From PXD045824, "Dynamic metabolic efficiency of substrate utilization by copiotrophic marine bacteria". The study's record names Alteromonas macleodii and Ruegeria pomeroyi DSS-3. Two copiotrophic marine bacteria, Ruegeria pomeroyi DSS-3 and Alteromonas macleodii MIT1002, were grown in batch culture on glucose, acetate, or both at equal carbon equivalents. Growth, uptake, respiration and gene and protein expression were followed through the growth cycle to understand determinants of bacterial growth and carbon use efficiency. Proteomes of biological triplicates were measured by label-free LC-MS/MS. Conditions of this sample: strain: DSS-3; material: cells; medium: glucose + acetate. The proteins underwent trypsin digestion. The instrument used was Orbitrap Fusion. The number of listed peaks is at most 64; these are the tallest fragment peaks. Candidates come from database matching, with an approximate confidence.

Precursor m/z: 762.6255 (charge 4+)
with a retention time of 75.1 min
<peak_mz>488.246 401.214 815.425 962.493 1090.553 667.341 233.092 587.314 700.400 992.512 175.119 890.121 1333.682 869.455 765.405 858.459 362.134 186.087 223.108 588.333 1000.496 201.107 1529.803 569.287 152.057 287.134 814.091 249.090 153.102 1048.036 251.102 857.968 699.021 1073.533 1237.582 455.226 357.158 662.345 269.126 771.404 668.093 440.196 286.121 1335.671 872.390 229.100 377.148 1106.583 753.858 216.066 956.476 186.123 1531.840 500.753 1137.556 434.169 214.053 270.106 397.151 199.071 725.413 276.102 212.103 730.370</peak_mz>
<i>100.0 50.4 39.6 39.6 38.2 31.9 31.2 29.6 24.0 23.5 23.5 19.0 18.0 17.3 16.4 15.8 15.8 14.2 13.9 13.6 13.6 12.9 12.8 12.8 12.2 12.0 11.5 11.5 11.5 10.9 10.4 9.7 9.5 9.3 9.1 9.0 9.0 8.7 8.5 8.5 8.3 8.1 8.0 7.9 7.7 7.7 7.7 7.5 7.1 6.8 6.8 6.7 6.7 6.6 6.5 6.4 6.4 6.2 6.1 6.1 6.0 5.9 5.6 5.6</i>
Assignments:
m/z 175.119: y1
m/z 725.413: y7
m/z 869.455: y9
m/z 1000.496: y10
m/z 500.753: y10(2+)
m/z 1137.556: y11
m/z 569.287: y11(2+)
m/z 1333.682: y13
m/z 667.341: y13(2+)
m/z 1529.803: y15
m/z 765.405: y15(2+)
m/z 857.968: y17(2+)
m/z 992.512: y20(2+)
m/z 771.404: y23(3+)
m/z 814.091: y25(3+)
m/z 890.121: y27(3+)
m/z 251.102: b2
m/z 401.214: y4-NH3
m/z 1048.036: y21-NH3(2+)
m/z 233.092: b2-H2O
m/z 362.134: b3-H2O
m/z 223.108: a2
m/z 186.123: int GK
m/z 201.107: int PM-CO
m/z 229.100: int PM
m/z 276.102: int MGS
m/z 286.121: int PMG
m/z 357.158: int PMGA
Match: YSEPMGATVQGPDGKPVPVHMGSHGIGVSR
Posterior probability: 0.90
PTMs: none
Molecular formula: C131H207N39O41S2
Calculated mass: 3046.4753 Da
Error: -0.8 ppm
Explained intensity: 44%
Bond coverage: 13 of 29
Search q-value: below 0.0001
Observed mass: 3046.473 Da
Residues whose order the peaks leave open: Y1-S2, P4-M5, G6-A7, T8-Q10, G11-D13, G14-K15, P16-V17, P18-V19, G22-S23, H24-S29
Probable co-eluting peptide: ANTM[Oxidation]QFDLVSPER, charge 2, m/z 762.36; its peaks: b2 186.087, b3 287.134, b4 434.169, y4 488.246, y5 587.314, y6 700.400, y7 815.425, y8 962.493, y9 1090.553, y10 1237.582